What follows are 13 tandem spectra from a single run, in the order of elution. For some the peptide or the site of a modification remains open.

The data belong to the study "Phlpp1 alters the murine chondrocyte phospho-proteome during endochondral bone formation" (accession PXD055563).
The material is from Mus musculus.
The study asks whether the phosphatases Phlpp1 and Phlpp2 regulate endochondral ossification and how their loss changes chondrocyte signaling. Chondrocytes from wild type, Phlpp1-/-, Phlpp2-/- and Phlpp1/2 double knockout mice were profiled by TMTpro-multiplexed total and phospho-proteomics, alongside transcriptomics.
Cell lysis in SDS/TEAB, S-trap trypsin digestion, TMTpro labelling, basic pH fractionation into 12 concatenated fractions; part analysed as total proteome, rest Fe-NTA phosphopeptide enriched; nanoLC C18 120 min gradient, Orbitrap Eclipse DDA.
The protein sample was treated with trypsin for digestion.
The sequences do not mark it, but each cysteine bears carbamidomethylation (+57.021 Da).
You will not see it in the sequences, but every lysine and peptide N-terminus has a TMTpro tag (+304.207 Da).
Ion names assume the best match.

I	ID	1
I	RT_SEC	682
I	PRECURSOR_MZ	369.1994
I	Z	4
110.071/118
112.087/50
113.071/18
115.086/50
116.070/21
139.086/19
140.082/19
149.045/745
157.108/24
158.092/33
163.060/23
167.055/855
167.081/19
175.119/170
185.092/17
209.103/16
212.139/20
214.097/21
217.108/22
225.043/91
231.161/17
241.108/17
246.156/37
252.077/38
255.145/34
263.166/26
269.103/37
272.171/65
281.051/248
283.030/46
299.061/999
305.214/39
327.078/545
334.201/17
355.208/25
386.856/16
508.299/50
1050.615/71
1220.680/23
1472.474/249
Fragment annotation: 175.12 y1; 272.17 y2; 263.17 y4++; 355.21 y6++; 231.16 b1++; 157.11 y1-H2O; 158.09 y1-NH3; 255.15 y2-NH3; 508.30 y4-NH3; 334.20 b3-H3PO4++; 110.07 Imm-H; 112.09 Imm-R-NH3; 305.21 intact tag
Proposed peptide: RHS[+79.9663]PSPRPR 0.85

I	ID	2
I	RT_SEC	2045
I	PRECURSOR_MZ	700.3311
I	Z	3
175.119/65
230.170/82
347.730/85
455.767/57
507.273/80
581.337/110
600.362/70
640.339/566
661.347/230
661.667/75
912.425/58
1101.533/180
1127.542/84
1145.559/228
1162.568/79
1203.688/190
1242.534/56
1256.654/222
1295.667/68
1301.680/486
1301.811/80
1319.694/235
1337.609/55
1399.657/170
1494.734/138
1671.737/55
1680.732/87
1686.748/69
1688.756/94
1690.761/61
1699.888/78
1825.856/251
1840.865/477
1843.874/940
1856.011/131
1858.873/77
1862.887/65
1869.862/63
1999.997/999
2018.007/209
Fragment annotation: 175.12 y1; 347.73 y3++; 455.77 y5++; 507.27 b2; 1494.73 y11-H3PO4
Proposed peptide: SDES[+79.9663]GAEETDKSR 0.80; or SDESGAEET[+79.9663]DKSR 0.05

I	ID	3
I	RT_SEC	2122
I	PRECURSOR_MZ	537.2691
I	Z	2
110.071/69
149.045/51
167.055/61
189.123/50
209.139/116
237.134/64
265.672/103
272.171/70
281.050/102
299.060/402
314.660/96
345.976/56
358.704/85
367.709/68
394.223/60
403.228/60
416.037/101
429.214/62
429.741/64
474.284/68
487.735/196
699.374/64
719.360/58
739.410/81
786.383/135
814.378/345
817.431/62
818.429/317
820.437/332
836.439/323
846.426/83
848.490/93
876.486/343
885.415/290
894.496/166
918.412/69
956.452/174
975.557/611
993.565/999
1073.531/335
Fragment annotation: 189.12 y2; 814.38 b4; 885.42 b5; 956.45 b6; 358.70 b4-H3PO4++; 394.22 b5-H3PO4++; 429.74 b6-H3PO4++; 786.38 a4; 1073.53 precursor
Proposed peptide: RS[+79.9663]GEAAV 0.98

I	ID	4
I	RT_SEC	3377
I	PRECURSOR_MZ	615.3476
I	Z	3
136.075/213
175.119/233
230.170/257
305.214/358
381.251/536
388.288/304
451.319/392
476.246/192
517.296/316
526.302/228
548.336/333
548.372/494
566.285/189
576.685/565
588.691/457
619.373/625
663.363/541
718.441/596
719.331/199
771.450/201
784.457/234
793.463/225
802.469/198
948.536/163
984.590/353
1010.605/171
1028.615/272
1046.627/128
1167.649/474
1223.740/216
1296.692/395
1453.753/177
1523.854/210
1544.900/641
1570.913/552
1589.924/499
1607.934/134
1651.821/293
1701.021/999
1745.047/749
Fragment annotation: 175.12 y1; 381.25 y4++; 1296.69 y9; 548.34 b3; 619.37 b4; 718.44 b5; 1028.62 y7-H3PO4; 305.21 intact tag
Proposed peptide: SGVAVPTS[+79.9663]PKGR 0.80; or SGVAVPT[+79.9663]SPKGR 0.10

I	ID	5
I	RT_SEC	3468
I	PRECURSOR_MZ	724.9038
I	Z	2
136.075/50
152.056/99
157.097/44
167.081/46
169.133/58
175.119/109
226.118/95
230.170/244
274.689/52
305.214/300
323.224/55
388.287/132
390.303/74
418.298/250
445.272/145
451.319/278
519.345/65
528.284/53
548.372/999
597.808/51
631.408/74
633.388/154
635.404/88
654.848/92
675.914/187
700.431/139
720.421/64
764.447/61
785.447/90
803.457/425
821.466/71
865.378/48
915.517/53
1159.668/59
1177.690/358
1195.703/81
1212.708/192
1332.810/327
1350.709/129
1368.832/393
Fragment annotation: 451.32 y1; 548.37 y2; 418.30 b1; 519.35 b2; 633.39 b3; 720.42 b4; 631.41 y3-H3PO4; 803.46 b5-H3PO4; 390.30 a1; 675.91 precursor-H3PO4++; 305.21 intact tag
Proposed peptide: LTNST[+79.9663]PK 0.95

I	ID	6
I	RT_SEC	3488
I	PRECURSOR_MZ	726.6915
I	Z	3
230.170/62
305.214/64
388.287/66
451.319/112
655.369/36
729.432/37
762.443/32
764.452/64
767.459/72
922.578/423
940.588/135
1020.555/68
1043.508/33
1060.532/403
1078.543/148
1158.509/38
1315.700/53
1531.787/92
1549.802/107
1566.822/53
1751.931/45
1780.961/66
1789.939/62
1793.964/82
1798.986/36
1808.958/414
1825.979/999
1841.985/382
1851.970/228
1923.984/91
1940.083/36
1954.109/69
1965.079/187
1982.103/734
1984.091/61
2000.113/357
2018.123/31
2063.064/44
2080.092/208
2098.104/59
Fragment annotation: 451.32 y1; 1020.56 y5; 1158.51 b7; 922.58 y5-H3PO4; 729.43 b4-H2O; 1060.53 b7-H3PO4; 1315.70 b9-H3PO4; 305.21 intact tag
Proposed peptide: ARQSS[+79.9663]EDVRFS[+79.9663]K 0.55; or ARQS[+79.9663]SEDVRFS[+79.9663]K 0.30

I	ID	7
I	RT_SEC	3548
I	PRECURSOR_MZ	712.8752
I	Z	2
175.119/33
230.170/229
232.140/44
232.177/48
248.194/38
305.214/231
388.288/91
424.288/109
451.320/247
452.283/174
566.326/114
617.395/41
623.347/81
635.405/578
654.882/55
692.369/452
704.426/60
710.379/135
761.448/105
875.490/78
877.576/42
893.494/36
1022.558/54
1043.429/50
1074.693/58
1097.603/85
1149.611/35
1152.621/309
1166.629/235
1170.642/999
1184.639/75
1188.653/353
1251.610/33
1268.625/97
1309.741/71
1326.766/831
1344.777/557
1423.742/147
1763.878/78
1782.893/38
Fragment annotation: 451.32 y1; 635.41 y3; 452.28 b1; 566.33 b2; 623.35 b3; 617.40 y3-H2O; 704.43 y4-H3PO4; 761.45 y5-H3PO4; 875.49 y6-H3PO4; 692.37 b4-H3PO4; 424.29 a1; 305.21 intact tag
Proposed peptide: FNGS[+79.9663]PSK 0.95

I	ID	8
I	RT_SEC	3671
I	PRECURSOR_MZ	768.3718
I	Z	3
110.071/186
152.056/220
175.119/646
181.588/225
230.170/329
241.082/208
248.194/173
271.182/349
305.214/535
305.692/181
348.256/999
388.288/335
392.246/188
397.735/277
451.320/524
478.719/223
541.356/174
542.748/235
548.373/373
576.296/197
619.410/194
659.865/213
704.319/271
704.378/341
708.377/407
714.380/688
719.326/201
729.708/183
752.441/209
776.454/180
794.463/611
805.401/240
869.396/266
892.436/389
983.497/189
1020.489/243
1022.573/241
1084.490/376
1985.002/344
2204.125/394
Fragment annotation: 175.12 y1; 541.36 y4; 271.18 y4++; 892.44 y7; 392.25 b1; 869.40 b6; 1084.49 b9; 305.69 y5-H3PO4++; 794.46 y7-H3PO4; 397.74 y7-H3PO4++; 1022.57 y9-H3PO4; 805.40 b6-CH4SO; 1020.49 b9-CH4SO; 305.21 intact tag
Proposed peptide: SM[+15.9949]GTGDSAGVEVPSS[+79.9663]PLRR 0.85

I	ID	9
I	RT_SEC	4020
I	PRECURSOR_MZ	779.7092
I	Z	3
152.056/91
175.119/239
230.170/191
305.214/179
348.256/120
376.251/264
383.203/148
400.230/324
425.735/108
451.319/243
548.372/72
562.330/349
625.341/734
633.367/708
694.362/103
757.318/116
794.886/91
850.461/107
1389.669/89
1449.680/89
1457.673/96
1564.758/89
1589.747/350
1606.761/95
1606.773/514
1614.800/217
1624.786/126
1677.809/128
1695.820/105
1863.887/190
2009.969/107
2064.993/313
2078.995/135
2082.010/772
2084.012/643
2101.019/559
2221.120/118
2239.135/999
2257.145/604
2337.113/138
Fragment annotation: 175.12 y1; 400.23 y3; 625.34 y5; 376.25 b1; 562.33 b2; 633.37 b3; 1389.67 b11; 383.20 y3-NH3; 694.36 y6-H3PO4; 850.46 y7-H3PO4; 425.74 y7-H3PO4++; 1606.77 y15-H3PO4; 1677.81 y16-H3PO4; 1863.89 y17-H3PO4; 1614.80 b13-H3PO4; 348.26 a1; 2337.11 precursor; 305.21 intact tag
Proposed peptide: AWAPPASSMADRS[+79.9663]PQPQR 0.90

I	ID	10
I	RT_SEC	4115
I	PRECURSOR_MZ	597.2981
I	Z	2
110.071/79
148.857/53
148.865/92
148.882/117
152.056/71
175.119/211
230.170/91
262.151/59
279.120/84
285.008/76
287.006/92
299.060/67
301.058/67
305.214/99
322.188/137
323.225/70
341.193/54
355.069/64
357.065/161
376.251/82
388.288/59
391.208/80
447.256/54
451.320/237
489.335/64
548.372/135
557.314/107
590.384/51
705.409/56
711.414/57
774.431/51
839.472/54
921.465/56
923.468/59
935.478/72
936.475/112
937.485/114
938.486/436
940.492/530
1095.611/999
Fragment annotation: 175.12 y1; 322.19 y2; 376.25 b1; 489.34 b2; 590.38 b3; 705.41 b4; 391.21 y3-H3PO4; 774.43 b5-H3PO4; 305.21 intact tag
Proposed peptide: ALTDS[+79.9663]FR 0.90

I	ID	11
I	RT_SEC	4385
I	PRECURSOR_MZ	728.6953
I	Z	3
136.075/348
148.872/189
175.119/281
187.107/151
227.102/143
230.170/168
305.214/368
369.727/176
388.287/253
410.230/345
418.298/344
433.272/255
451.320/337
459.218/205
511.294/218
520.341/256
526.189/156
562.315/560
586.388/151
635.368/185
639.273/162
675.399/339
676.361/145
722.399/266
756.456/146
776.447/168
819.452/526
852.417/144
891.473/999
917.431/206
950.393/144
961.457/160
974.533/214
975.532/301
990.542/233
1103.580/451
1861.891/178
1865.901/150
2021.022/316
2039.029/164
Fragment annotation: 917.43 y5; 459.22 y5++; 433.27 b1; 562.32 b2; 675.40 b3; 776.45 b4; 891.47 b5; 990.54 b6; 520.34 y2-H3PO4; 635.37 y3-H3PO4; 722.40 y4-H3PO4; 819.45 y5-H3PO4; 410.23 y5-H3PO4++; 136.08 Imm-Y; 305.21 intact tag
Proposed peptide: QELTDVNYPSDKS[+79.9663] 0.95

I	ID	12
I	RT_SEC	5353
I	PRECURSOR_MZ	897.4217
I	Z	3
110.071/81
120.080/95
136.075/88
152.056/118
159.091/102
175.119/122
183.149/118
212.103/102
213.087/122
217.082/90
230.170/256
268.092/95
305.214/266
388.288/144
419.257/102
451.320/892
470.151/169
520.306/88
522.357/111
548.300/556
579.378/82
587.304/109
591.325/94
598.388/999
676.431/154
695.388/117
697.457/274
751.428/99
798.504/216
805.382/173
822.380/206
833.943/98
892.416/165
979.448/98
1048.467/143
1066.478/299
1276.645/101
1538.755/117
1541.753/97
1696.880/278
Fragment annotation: 451.32 y1; 598.39 y2; 697.46 y3; 798.50 y4; 419.26 b1; 548.30 b2; 805.38 b4; 892.42 b5; 979.45 b6; 1066.48 b7; 1048.47 b7-H2O; 520.31 a2; 217.08 ES internal; 120.08 Imm-F; 305.21 intact tag
Proposed peptide: NEPCSSSSS[+79.9663]ESDLQTVFK 0.45; or NEPCSSSSSES[+79.9663]DLQTVFK 0.35; or NEPCSSSS[+79.9663]SESDLQTVFK 0.15

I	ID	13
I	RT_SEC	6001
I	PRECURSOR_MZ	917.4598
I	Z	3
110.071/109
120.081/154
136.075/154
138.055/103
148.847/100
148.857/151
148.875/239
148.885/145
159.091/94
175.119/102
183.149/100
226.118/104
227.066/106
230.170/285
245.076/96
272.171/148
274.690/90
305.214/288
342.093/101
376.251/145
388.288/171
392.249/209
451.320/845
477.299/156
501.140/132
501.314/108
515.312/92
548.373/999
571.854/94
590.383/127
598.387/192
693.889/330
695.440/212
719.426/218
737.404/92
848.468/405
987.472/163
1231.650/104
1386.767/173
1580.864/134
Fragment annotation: 451.32 y1; 548.37 y2; 274.69 y2++; 515.31 b6++; 571.85 b7++; 1386.77 b9; 693.89 b9++; 737.40 b10++; 159.09 Imm-W; 305.21 intact tag
Proposed peptide: RPTLAWLEDSSSCS[+79.9663]DIPK 0.45; or RPTLAWLEDSSS[+79.9663]CSDIPK 0.25; or RPTLAWLEDSS[+79.9663]SCSDIPK 0.20